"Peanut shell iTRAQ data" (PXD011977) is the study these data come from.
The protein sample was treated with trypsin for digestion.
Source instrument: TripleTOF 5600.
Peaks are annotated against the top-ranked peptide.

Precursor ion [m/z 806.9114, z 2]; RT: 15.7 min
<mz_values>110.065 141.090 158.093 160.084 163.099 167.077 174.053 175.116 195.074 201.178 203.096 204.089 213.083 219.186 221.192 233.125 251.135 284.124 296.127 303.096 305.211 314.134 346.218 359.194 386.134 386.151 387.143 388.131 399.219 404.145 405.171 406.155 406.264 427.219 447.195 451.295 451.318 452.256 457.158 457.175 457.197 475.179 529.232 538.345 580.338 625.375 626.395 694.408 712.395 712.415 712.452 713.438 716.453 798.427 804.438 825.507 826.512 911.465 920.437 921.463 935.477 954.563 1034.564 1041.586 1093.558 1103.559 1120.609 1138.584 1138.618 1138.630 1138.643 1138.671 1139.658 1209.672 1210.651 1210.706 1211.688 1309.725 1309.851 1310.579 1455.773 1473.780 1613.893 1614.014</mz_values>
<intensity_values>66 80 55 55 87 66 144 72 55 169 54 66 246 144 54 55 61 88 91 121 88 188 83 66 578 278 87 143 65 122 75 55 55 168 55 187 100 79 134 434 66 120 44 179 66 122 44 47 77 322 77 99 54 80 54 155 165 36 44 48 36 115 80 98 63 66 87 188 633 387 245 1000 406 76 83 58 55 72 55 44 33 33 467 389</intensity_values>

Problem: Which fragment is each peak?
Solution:
* 451.318 = y1 +K(itraq8)
* 538.345 = y2 +S
* 625.375 = y3 +S
* 712.415 = y4 +S
* 825.507 = y5 +I
* 1041.586 = y7 +SE
* 1138.630 = y8 +P
* 1209.672 = y9 +A
* 303.096 = b2 +(ac)-ME
* 404.145 = b3 +T
* 475.179 = b4 +A
* 694.408 = y4-H2O
* 1120.609 = y8-H2O
* 386.134 = b3-H2O
* 457.175 = b4-H2O
* 296.127 = internal-PSE-H2O
* 314.134 = internal-PSE
* 427.219 = internal-PSEI
* 305.211 = whole tag
* 826.512 = y5 13C

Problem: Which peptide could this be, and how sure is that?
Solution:
  (ac)-METAPSEISSSK(itraq8) - 99%

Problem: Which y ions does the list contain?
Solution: y1, y2, y3, y4, y5, y7, y8 and y9.

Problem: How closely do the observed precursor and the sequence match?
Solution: The m/z calculates to 806.9057, so the error is +7.1 ppm.

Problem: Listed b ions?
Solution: b2, b3 and b4.